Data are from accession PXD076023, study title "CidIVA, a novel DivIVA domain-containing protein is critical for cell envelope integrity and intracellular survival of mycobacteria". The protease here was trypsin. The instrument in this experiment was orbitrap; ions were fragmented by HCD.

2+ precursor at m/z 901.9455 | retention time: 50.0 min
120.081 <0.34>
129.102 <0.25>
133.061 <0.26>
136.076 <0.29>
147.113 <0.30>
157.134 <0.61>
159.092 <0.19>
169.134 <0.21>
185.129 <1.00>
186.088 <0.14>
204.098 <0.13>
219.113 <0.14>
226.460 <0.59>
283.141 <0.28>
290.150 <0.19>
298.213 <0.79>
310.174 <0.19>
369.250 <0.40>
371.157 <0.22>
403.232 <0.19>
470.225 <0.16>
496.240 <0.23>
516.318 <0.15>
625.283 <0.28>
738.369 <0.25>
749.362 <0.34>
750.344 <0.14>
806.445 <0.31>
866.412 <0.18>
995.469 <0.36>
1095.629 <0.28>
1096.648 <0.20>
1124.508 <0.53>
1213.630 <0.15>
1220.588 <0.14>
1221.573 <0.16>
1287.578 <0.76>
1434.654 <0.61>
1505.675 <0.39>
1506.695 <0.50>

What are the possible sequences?
1. ALIAFYEEQIEDAYK, 99%

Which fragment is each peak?
185.129 (b2); 298.213 (b3); 1287.578 (y10); 157.134 (a2); 1434.654 (y11); 1124.508 (y9); 369.250 (b4); 1505.675 (y12); 995.469 (y8); 120.081 (immonium F); 147.113 (y1); 136.076 (immonium Y); 625.283 (y5); 129.102 (y1-H2O); 738.369 (y6); 496.240 (y4); 310.174 (y2); 516.318 (b5); 219.113 (internal AF)

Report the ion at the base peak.
The peak at m/z 185.129 comes from b2, that is, the first 2 residues (AL), charge 1+.